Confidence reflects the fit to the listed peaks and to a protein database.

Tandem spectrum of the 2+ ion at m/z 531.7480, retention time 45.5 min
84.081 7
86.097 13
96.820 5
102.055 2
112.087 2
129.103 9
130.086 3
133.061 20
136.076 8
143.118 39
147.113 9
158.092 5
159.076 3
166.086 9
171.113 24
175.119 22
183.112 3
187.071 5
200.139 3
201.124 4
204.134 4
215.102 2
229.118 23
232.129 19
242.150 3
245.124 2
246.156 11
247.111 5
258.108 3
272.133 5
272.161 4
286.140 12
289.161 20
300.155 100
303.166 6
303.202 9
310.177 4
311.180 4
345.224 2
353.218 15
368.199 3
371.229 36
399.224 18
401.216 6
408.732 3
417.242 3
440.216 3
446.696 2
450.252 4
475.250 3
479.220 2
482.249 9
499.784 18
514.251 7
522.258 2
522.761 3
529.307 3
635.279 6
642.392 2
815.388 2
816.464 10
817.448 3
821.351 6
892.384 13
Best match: AVAGEC[+57.0215]GD[+57.0215]VK 35%; none of these 65%
Assigned peaks: 84.081 is imm. K-NH3, 102.055 is imm. E, 129.103 is y1-H2O, 130.086 is y1-NH3, 143.118 is a2, 147.113 is y1, 171.113 is b2, 242.150 is b3, 446.696 is y8++, 475.250 is y4, 635.279 is y5, 821.351 is y7, 892.384 is y8

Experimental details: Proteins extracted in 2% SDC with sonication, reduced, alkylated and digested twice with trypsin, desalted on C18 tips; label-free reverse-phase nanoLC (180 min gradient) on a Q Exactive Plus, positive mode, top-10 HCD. The sample: organism: Synechococcus; treatment: uninfected. Cleaved with trypsin. The fragments were produced by HCD.